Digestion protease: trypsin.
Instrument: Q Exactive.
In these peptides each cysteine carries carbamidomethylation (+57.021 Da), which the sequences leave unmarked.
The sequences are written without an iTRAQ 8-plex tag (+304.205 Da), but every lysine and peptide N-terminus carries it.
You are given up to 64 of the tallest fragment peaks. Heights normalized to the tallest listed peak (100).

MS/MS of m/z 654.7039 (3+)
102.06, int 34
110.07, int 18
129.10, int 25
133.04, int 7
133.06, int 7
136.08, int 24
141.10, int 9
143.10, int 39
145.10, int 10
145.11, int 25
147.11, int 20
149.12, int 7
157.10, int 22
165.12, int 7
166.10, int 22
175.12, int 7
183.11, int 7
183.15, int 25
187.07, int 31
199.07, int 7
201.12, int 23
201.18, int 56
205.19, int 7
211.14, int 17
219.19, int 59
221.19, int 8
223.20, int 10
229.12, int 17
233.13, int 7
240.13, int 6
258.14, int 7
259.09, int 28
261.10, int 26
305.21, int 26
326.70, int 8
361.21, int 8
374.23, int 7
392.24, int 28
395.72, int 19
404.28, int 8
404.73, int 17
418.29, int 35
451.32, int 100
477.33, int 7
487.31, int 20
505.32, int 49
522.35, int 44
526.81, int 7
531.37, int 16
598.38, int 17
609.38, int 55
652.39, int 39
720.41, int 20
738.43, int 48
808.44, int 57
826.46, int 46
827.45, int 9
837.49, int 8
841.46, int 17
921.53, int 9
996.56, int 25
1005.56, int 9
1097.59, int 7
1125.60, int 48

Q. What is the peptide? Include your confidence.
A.
1) SLFSSIGEVESAK	99%

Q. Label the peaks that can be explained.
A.
* 451.32 = y1
* 522.35 = y2
* 609.38 = y3
* 738.43 = y4
* 837.49 = y5
* 392.24 = b1
* 505.32 = b2
* 652.39 = b3
* 826.46 = b5
* 996.56 = b7
* 1125.60 = b8
* 720.41 = y4-H2O
* 1005.56 = y7-H2O
* 487.31 = b2-H2O
* 808.44 = b5-H2O
* 921.53 = b6-H2O
* 477.33 = a2
* 183.11 = internal SI-H2O
* 187.07 = internal GE
* 201.12 = internal SI
* 229.12 = internal EV
* 240.13 = internal SIG-H2O
* 258.14 = internal SIG
* 102.06 = imm E
* 305.21 = cleaved tag

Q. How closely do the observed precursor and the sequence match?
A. m/z (calc) = 654.7050; error = -1.6 ppm.

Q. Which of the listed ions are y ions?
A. y1, y2, y3, y4 and y5.

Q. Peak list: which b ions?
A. b1, b2, b3, b5, b7 and b8.